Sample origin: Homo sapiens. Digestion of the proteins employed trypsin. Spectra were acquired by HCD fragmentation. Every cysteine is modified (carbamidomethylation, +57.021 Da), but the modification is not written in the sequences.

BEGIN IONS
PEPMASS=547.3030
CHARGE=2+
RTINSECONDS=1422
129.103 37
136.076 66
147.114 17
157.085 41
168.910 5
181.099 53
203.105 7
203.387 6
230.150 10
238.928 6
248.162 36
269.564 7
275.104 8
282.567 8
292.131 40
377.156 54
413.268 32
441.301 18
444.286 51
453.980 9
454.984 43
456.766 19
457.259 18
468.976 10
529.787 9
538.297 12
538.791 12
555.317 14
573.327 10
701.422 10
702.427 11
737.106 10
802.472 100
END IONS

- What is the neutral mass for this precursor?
  In daltons, 1092.591, from (m/z − 1.00728) × 2.

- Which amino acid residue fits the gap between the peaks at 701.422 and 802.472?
  Spacing 101.050 -> threonine (T), residue mass 101.048.

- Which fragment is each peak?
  {"y1-H2O": 129.103, "Imm-Y": 136.076, "y1": 147.114, "y2-H2O": 230.150, "y2": 248.162, "b2-NH3": 275.104, "b2": 292.131, "y4": 444.286, "y8-H2O 2+": 456.766, "y8-NH3 2+": 457.259, "parent-H2O 2+": 538.297, "parent-NH3 2+": 538.791, "y5-H2O": 555.317, "y5": 573.327, "y6": 701.422, "y7": 802.472}

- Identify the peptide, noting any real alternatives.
    YQTKEPVTK [0.99]